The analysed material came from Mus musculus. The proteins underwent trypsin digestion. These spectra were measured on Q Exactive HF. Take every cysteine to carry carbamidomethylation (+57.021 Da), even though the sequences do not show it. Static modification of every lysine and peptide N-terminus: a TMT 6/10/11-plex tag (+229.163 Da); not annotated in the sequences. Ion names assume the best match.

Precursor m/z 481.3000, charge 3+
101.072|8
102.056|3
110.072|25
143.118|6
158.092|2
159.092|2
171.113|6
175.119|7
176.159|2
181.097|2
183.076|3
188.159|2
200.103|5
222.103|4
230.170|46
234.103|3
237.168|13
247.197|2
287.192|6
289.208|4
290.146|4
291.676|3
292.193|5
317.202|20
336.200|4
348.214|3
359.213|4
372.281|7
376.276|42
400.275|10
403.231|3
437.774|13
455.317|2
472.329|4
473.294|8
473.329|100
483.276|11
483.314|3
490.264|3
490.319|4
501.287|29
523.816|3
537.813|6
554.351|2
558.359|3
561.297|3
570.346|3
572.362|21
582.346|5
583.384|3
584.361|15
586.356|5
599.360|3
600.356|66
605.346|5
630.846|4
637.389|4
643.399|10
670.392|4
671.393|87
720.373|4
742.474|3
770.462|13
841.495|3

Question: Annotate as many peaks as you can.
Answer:
376.276	y1+
473.329	y2+
237.168	y2++
317.202	b1+
501.287	b3+
600.356	b4+
671.393	b5+
770.462	b6+
841.495	b7+
455.317	y2-H2O+
584.361	y3-NH3+
483.276	b3-H2O+
582.346	b4-H2O+
289.208	a1+
473.294	a3+
572.362	a4+
643.399	a5+
143.118	int VA-CO
171.113	int VA
200.103	int AQ
101.072	immonium Q
230.170	cleaved tag

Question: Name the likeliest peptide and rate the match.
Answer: SPSVAVAQPK, near certain, 99%

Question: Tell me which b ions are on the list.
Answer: b1, b3, b4, b5, b6 and b7.

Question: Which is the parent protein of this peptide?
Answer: Electrogenic aspartate/glutamate antiporter SLC25A12, mitochondrial (Slc25a12, Q8BH59), residues 662 to 671.

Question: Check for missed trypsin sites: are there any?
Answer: Zero.

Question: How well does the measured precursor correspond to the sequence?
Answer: Error +5.2 ppm vs. calculated m/z 481.2975.